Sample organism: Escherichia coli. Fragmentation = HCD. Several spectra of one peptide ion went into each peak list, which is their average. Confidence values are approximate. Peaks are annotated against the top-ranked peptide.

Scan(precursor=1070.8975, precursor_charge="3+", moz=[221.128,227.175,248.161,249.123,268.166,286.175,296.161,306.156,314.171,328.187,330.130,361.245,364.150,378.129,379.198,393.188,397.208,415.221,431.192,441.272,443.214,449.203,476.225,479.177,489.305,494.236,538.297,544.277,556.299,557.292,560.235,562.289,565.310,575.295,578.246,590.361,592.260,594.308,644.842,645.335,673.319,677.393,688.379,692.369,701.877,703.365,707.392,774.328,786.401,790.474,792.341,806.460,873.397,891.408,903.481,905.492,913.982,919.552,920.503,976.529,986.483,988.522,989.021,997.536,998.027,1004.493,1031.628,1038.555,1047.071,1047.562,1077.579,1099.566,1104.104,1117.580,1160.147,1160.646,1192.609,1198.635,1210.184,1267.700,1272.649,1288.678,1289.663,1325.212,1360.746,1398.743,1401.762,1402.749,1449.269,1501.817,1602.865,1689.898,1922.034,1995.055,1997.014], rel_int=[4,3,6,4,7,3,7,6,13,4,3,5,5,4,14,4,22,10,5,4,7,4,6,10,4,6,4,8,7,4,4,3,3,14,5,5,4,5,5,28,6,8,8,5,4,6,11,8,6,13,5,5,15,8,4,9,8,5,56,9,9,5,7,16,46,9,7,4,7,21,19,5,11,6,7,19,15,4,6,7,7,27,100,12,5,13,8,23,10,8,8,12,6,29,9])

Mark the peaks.
248.161 = y2 +TK, 361.245 = y3 +L, 489.305 = y4 +Q, 790.474 = y7 +LST, 905.492 = y8 +D, 976.529 = y9 +A, 1077.579 = y10 +T, 1192.609 = y11 +N[Deamidated], 1289.663 = y12 +P, 645.335 = y12^2, 1402.749 = y13 +L, 701.877 = y13^2, 1501.817 = y14 +V, 1602.865 = y15 +T, 1689.898 = y16 +S, 913.982 = y17^2 +H, 1995.055 = y19 +PA, 998.027 = y19^2, 1047.562 = y20^2 +V, 1104.104 = y21^2 +L, 1160.646 = y22^2 +L, 1210.184 = y23^2 +V, 1325.212 = y25^2 +DD, 1398.743 = y26^2 +F, 1449.269 = y27^2 +T, 314.171 = b3 +EAL, 415.221 = b4 +T, 562.289 = b5 +F, 792.341 = b7 +DD, 891.408 = b8 +V, 1004.493 = b9 +L, 1117.580 = b10 +L, 1922.034 = b18, 989.021 = y19-H2O^2, 1038.555 = y20-H2O^2, 296.161 = b3-H2O, 397.208 = b4-H2O, 544.277 = b5-H2O, 774.328 = b7-H2O, 873.397 = b8-H2O, 986.483 = b9-H2O, 1099.566 = b10-H2O, 1198.635 = b11-H2O, 286.175 = a3, 221.128 = int. TF-CO, 227.175 = int. LL, 249.123 = int. TF, 268.166 = int. VPA, 306.156 = int. PAH, 328.187 = int. DVL, 330.130 = int. DDV, 364.150 = int. TFD, 378.129 = int. FDD, 393.188 = int. PAHS, 441.272 = int. DVLL, 443.214 = int. DDVL, 479.177 = int. TFDD, 494.236 = int. PAHST

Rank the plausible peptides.
EALTFDDVLLVPAHSTVLPN[Deamidated]TADLSTQLTK (prob. 0.99)